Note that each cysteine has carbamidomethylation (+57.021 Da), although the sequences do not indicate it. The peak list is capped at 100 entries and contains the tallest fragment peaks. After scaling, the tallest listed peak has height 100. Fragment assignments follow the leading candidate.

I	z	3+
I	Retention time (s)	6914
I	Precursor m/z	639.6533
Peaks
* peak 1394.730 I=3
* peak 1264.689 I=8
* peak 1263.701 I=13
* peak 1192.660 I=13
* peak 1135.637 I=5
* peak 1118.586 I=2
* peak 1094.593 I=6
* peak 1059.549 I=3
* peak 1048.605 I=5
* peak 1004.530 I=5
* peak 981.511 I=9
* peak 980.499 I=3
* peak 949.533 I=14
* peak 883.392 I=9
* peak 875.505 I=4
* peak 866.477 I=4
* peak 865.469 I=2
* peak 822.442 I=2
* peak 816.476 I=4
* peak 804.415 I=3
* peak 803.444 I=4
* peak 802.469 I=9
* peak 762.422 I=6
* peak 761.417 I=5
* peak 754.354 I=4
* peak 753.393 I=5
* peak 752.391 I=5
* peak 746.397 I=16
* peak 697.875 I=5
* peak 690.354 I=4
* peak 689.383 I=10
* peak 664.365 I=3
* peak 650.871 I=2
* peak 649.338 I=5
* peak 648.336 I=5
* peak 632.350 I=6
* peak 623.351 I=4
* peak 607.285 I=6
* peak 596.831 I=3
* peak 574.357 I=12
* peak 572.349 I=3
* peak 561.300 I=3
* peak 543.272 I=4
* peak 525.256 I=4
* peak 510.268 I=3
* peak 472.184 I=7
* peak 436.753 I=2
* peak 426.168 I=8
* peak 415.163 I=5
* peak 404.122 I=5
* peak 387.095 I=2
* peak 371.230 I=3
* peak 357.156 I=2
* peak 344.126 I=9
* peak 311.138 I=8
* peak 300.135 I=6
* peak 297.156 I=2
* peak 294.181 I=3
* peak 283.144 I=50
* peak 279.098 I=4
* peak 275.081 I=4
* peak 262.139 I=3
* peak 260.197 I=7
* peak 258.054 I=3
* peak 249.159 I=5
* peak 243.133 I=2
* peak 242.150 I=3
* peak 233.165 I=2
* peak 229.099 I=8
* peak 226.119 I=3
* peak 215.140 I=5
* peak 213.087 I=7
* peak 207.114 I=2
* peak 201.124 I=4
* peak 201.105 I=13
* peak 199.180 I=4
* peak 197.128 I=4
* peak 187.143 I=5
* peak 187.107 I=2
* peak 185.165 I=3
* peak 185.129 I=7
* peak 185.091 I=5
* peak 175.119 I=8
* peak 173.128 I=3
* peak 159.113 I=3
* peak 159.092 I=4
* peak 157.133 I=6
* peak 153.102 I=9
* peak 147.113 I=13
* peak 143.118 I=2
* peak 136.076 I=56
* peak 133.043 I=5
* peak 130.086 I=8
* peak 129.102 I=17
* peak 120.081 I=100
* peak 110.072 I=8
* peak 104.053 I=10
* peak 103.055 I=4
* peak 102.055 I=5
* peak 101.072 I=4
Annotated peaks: 102.06 immonium E, 104.05 immonium M, 120.08 immonium F, 129.10 y1-H2O, 130.09 y1-NH3, 136.08 immonium Y, 147.11 y1, 159.11 int SV-CO, 185.09 int DP-CO, 187.11 int SV, 201.11 int PM-CO, 213.09 int DP, 215.14 int EI-CO, 229.10 int PM, 243.13 int EI, 260.20 y2, 279.10 int YD, 283.14 a2, 300.14 int PMA, 311.14 b2, 344.13 int DPM, 371.23 y3-H2O, 415.16 int DPMA, 426.17 b3, 574.36 y5, 596.83 y11^2, 623.35 y12-H2O^2, 632.35 y12^2, 689.38 y6, 697.88 y13^2, 746.40 y14^2, 802.47 y7, 949.53 y8, 1048.61 y9, 1135.64 y10, 1192.66 y11, 1263.70 y12, 1394.73 y13
Putative peptide: FYDPMAGSVFLDGKEIK
Chance of being right: 0.99
Also possible: nothing close
Modified residues: none
Monoisotopic mass: 1915.9390 Da
Error: -0.5 ppm
Backbone bonds with an ion: 13 of 16
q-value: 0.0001
Observed mass: 1915.938 Da

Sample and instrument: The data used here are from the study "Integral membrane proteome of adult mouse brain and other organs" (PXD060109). The sample comes from Mus musculus. Experimental condition: genotype: wild type; material: intestine; extract: integral membrane fraction (carbonate-extracted); time: adult. Digestion: trypsin.